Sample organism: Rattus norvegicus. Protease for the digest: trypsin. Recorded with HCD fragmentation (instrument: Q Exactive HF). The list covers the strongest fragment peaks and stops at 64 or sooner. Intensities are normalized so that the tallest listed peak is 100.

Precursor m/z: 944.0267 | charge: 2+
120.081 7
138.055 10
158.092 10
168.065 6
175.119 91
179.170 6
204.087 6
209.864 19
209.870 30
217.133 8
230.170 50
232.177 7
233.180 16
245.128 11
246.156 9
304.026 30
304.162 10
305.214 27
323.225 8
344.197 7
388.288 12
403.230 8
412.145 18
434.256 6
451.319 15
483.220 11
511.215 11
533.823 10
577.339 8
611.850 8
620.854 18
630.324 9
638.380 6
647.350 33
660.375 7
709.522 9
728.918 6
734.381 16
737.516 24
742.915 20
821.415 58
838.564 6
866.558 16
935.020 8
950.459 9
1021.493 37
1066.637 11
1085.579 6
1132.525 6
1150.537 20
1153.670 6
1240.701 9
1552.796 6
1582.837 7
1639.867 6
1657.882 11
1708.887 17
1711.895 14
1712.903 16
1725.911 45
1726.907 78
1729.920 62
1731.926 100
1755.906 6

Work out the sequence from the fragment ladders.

Neutral mass 1886.039 Da (precursor m/z 944.0267, 2+).

Stepping through the y ions from the C-terminus, beginning from water plus a proton (19.018):
y1 175.119: +156.101 = R
y2 304.162: +129.043 = E
y3 403.230: +99.068 = V
y5 647.350: +244.120 = a gap that could be F + P, or L/I + M
y6 734.381: +87.031 = S
y7 821.415: +87.034 = S
y8 950.459: +129.044 = E
y9 1021.493: +71.034 = A
y10 1150.537: +129.044 = E
Spacing between the final y ion and MH+: 736.51 = K(+304.21) with the terminal +304.21

Stepping through the b ions from the N-terminus, beginning from a proton (1.007):
b1 737.516: +736.509 = K(+304.21) with the terminal +304.21
b2 866.558: +129.042 = E
b4 1066.637: +200.079 = a gap that could be A + E
b5 1153.670: +87.033 = S
b6 1240.701: +87.031 = S

These singly charged ions give only part of the sequence: [TMTpro]-K[TMTpro]EAESS[244.120 Da]VER.

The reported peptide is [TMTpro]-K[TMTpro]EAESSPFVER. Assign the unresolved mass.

PF weighs 244.121, for the gap of 244.120.
Peptide mass: 1886.039 Da (calculated).

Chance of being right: 99%
Matched peaks:
- immonium F, 120.08
- y1-NH3, 158.09
- y1, 175.12
- PF-CO internal, 217.13
- PF internal, 245.13
- y2, 304.16
- tag ion, 305.21
- PFV internal, 344.20
- y3, 403.23
- b5^2+, 577.34
- b6-H2O^2+, 611.85
- b6^2+, 620.85
- y5-NH3, 630.32
- y5, 647.35
- b7-H2O^2+, 660.38
- a1, 709.52
- y6, 734.38
- b1, 737.52
- b8^2+, 742.92
- y7, 821.42
- a2, 838.56
- b2, 866.56
- prec-H2O^2+, 935.02
- y8, 950.46
- y9, 1021.49
- b4, 1066.64
- y10-H2O, 1132.53
- y10, 1150.54
- b5, 1153.67
- b6, 1240.70